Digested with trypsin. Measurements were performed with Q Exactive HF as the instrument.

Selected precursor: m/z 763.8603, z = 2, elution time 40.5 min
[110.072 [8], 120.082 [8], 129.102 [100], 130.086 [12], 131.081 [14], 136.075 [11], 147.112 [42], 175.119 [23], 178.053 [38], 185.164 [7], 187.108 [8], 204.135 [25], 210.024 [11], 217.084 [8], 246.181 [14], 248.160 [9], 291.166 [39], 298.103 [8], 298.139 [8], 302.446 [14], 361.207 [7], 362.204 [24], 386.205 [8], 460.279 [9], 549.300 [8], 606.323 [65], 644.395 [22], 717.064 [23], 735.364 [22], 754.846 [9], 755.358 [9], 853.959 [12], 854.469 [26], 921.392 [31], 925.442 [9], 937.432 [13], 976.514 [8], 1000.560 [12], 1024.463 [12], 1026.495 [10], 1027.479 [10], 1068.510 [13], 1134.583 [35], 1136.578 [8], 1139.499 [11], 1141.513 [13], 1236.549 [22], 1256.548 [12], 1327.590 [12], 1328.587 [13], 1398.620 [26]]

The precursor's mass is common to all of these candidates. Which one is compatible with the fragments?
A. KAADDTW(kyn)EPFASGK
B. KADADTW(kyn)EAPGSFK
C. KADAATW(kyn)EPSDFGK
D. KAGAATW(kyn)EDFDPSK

Best fit: A

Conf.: good
Fragment annotation:
120.082	Imm-F
129.102	y1-H2O
130.086	y1-NH3
147.112	y1
187.108	y2-NH3
204.135	y2
217.084	int(DT)
291.166	y3
362.204	y4
386.205	b4
606.323	y6
735.364	y7
754.846	precursor-H2O(2+)
755.358	precursor-NH3(2+)
921.392	b8
925.442	y8
1026.495	y9
1141.513	y10
1236.549	b11
1256.548	y11
1327.590	y12
1328.587	y12 13C
1398.620	y13